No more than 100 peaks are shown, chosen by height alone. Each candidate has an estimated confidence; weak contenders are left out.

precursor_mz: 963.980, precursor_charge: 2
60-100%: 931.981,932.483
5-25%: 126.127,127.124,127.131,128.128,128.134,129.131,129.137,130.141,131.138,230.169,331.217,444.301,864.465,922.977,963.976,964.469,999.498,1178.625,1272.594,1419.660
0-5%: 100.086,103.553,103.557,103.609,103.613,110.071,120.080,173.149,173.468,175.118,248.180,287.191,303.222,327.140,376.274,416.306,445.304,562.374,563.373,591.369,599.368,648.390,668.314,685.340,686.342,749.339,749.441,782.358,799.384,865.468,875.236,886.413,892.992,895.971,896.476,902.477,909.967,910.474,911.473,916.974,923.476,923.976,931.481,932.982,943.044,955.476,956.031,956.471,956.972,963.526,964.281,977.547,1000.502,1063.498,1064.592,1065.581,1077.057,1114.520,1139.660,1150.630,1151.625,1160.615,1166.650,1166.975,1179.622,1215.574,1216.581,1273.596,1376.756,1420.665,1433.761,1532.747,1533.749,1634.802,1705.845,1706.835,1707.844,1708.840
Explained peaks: 175.118 y(1), 749.339 y(6), 1063.498 y(9), 331.217 b(1), 444.301 b(2), 591.369 b(3), 648.390 b(4), 749.441 b(5), 864.465 b(6), 977.547 b(7), 1178.625 b(9), 685.340 y(6)-CH4SO, 799.384 y(7)-CH4SO, 886.413 y(8)-CH4SO, 999.498 y(9)-CH4SO, 1114.520 y(10)-CH4SO, 1215.574 y(11)-CH4SO, 1272.594 y(12)-CH4SO, 1419.660 y(13)-CH4SO, 1532.747 y(14)-CH4SO, 1160.615 b(9)-H2O, 303.222 a(1), 416.306 a(2), 563.373 a(3), 1150.630 a(9), 931.981 prec-CH4SO^2, 955.476 prec-NH3^2, 963.976 prec^2, 120.080 F immonium, 230.169 whole tag, 126.127 tag reporter, 127.124 tag reporter, 127.131 tag reporter, 128.128 tag reporter, 128.134 tag reporter, 129.131 tag reporter, 129.137 tag reporter, 130.141 tag reporter, 131.138 tag reporter, 445.304 b(2) iso1, 686.342 y(6)-CH4SO iso1, 865.468 b(6) iso1, 932.483 prec-CH4SO^2 iso1, 932.982 prec-CH4SO^2 iso2, 964.469 prec^2 iso1, 1000.502 y(9)-CH4SO iso1, 1151.625 a(9) iso1, 1179.622 b(9) iso1, 1216.581 y(11)-CH4SO iso1, 1273.596 y(12)-CH4SO iso1, 1420.665 y(13)-CH4SO iso1, 1533.749 y(14)-CH4SO iso1
Candidate sequences:
1) [TMT6plex]-TLFGTDLSNPWGSM[Oxidation]R [99%]
Modified residues: a TMT 6/10/11-plex tag on the N-terminus and oxidation on M14 | Calculated mass: 1925.9508 Da | Backbone bonds with an ion: 9 of 14 | Organism: Chaetomium thermophilum | Residues the ladder does not order: S8-N9, P10-M14

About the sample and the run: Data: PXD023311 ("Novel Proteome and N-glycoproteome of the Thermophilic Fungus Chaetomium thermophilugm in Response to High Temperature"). The sample comes from Thermochaetoides thermophila. Conditions of this sample: strain: CGMCC 3.17990; material: mycelium; medium: CCM medium; time: 3 days growth; temperature: 30, 50 and 55 °C mixed in one TMT set; fraction: 6. Protein digestion was performed with trypsin. The instrument was Q Exactive Plus, and the fragmentation method was HCD.